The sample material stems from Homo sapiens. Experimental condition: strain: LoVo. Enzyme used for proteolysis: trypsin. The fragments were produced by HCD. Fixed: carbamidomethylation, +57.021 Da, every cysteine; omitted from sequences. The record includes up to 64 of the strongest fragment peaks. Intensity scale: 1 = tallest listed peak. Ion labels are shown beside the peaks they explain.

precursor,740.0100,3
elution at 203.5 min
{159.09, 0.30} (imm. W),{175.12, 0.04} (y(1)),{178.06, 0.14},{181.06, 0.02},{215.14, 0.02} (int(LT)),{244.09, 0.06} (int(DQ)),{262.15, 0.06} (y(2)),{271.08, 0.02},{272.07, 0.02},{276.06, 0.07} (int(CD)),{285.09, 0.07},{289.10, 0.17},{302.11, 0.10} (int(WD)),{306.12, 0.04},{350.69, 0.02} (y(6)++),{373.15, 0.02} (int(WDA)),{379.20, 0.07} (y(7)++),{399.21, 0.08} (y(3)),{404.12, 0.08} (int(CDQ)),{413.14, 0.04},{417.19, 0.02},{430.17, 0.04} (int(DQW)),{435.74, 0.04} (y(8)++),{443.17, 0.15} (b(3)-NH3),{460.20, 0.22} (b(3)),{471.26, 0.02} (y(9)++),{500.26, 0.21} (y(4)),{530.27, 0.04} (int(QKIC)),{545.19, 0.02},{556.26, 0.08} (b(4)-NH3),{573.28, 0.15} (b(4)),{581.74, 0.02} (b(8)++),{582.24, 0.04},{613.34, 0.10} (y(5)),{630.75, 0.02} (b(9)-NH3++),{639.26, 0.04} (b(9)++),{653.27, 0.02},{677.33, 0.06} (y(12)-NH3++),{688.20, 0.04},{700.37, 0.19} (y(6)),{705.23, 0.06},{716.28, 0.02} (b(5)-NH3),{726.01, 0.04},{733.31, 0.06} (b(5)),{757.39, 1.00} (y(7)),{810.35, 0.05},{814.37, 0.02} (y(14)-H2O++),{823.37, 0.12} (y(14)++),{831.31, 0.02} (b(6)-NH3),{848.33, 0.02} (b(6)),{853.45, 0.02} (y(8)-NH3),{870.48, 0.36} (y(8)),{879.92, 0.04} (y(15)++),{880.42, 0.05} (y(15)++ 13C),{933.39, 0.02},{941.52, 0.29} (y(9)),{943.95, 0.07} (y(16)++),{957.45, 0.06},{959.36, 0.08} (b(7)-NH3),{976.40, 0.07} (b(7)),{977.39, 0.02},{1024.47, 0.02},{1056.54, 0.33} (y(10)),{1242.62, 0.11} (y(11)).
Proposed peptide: (+43.01)-CQKICDQWDALGSLTHSR
Assignment confidence: almost certain, 99%
Mods: carbamylation on the N-terminus
Elemental formula: C91H144N30O31S2
Share of listed intensity explained: 84%
Bonds covered: 16 of 17
From protein: Alpha-actinin-4 (ACTN4, O43707)
Protein's organism: Homo sapiens
Measured neutral mass: 2217.008 Da
Stretches of unproven order: C1-Q2